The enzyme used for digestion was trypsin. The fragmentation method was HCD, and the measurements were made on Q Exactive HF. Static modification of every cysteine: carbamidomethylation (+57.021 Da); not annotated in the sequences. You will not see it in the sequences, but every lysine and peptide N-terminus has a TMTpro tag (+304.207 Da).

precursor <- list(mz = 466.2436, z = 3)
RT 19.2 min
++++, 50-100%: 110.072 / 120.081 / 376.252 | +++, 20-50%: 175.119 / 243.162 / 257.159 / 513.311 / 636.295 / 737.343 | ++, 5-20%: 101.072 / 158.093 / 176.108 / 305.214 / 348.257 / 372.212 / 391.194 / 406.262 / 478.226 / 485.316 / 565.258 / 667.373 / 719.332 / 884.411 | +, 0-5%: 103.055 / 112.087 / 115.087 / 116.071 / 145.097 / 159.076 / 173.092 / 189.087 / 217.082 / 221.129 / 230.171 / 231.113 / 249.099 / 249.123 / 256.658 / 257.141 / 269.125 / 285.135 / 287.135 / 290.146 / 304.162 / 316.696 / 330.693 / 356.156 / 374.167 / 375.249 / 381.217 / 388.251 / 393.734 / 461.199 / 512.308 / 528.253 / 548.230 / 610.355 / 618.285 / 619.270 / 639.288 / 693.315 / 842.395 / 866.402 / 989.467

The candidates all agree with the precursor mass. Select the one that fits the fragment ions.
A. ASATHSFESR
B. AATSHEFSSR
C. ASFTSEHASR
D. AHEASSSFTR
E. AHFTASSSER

It's E: AHFTASSSER. Matches (b and y ions) = 3 for A, 2 for B, 3 for C, 5 for D and 13 for E.

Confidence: 99%
Fragment annotation:
110.07,H immonium
112.09,R-NH3 immonium
120.08,F immonium
145.10,int TA-CO
158.09,y1-NH3+
159.08,int AS
173.09,int TA
175.12,y1+
189.09,int SE-CO
217.08,int SE
221.13,int FT-CO
231.11,int FT-H2O
249.12,int FT
257.14,int HF-CO
257.16,b2++
285.14,int HF
287.14,y2-NH3+
304.16,y2+
305.21,intact tag
330.69,b3++
348.26,a1+
372.21,b4-H2O++
374.17,y3-NH3+
376.25,b1+
381.22,b4++
391.19,y3+
461.20,y4-NH3+
478.23,y4+
485.32,a2+
513.31,b2+
548.23,y5-NH3+
565.26,y5+
618.29,y6-H2O+
619.27,y6-NH3+
636.30,y6+
719.33,y7-H2O+
737.34,y7+
866.40,y8-H2O+
884.41,y8+